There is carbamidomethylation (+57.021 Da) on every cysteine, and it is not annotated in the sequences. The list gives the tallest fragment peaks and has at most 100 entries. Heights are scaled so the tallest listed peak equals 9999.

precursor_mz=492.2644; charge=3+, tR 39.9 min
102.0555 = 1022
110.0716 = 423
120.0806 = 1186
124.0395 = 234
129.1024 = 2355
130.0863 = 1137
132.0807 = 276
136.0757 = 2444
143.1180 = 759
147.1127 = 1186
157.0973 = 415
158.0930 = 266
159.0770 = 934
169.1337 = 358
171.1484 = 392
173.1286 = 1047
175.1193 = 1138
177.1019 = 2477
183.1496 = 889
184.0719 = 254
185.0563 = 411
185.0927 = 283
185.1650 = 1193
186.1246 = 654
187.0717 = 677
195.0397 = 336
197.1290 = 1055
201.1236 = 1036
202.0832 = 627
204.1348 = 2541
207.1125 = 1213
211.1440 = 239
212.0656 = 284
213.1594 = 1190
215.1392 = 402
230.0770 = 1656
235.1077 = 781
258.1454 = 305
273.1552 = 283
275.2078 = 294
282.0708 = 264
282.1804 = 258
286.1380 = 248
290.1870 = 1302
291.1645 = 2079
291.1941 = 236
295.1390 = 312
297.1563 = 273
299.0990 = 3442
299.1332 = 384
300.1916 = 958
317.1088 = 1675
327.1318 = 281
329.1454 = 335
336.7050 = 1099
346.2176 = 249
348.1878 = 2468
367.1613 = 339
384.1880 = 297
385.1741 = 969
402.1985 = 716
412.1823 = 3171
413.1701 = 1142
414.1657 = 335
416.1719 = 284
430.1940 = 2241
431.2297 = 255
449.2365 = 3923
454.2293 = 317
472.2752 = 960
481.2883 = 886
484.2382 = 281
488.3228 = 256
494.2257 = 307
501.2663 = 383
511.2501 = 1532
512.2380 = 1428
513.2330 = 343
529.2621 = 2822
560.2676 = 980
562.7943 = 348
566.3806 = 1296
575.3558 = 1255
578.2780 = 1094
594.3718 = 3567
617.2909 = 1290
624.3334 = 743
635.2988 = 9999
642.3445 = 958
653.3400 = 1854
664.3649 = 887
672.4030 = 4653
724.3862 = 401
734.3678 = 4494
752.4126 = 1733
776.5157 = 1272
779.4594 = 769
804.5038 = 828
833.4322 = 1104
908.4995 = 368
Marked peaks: 635.2988 y7, 734.3678 y8, 449.2365 y5, 299.0990 b3-H2O, 412.1823 b4-H2O, 529.2621 b5, 204.1348 y2, 348.1878 y4, 129.1024 y1-H2O, 430.1940 b4, 291.1645 y3, 317.1088 b3, 230.0770 b2, 511.2501 b5-H2O, 512.2380 b5-NH3, 617.2909 y7-H2O, 185.1650 internal IV-CO, 213.1594 internal IV, 147.1127 y1, 413.1701 b4-NH3, 130.0863 y1-NH3, 833.4322 y9, 578.2780 y6, 173.1286 internal SI-CO, 201.1236 internal SI, 102.0555 E immonium, 560.2676 y6-H2O, 642.3445 b6, 300.1916 internal SIV, 159.0770 internal TG, 624.3334 b6-H2O, 402.1985 a4, 187.0717 internal GE, 186.1246 y2-H2O, 202.0832 a2, 157.0973 internal VG, 724.3862 b7-NH3, 501.2663 a5, 212.0656 b2-H2O, 273.1552 y3-H2O, 282.1804 internal SIV-H2O, 431.2297 y5-H2O, 286.1380 internal VGE
Best candidate: DNSIVIVVGETGSGK [99%]
Modifications: none; Error: +2.6 ppm; Explained intensity: 60%; Bonds covered: 13 of 14; Precursor neutral mass: 1473.771 Da; Order not fixed by the main ion series: D1-N2

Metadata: Source organism: Homo sapiens. Experimental condition: strain: HEK293T; material: cells; treatment: paclitaxel (mitotic arrest); time: mitosis; medium: DMEM with 10% fetal bovine serum; extract: anti-FLAG immunoprecipitation, in-gel digest. Proteins were subjected to digestion with trypsin. The instrument in this experiment was Q Exactive HF; ions were fragmented by HCD.